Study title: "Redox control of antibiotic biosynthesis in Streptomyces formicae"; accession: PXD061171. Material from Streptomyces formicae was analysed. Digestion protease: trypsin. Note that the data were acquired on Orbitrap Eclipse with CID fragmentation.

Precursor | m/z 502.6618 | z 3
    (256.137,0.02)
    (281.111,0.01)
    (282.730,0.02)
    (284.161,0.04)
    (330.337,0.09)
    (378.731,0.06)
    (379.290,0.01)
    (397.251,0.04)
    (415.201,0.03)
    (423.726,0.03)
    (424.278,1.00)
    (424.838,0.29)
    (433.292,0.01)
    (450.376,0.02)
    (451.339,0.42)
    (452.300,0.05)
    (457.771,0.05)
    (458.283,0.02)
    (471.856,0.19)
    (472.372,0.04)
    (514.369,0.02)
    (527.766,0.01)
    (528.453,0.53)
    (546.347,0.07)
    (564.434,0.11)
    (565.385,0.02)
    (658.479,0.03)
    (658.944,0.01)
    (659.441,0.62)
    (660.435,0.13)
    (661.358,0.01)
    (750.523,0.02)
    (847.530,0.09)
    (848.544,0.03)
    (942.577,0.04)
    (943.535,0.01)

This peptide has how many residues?
7 amino acid residues.

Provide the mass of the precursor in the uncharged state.
By the relation M = (m/z − 1.00728) × 3, M is 1504.964 Da.

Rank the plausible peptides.
* [TMTpro]-QLLPWLK[TMTpro] [strong]

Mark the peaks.
424.278 [y4++]; 659.441 [b3]; 660.435 [b3 isotope]; 847.530 [y4]; 546.347 [b2]; 942.577 [b5]; 848.544 [y4 isotope]

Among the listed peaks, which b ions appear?
b2, b3 and b5.

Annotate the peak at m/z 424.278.
The ion y4++ accounts for m/z 424.278: the last 4 residues (PWLK), charge 2+.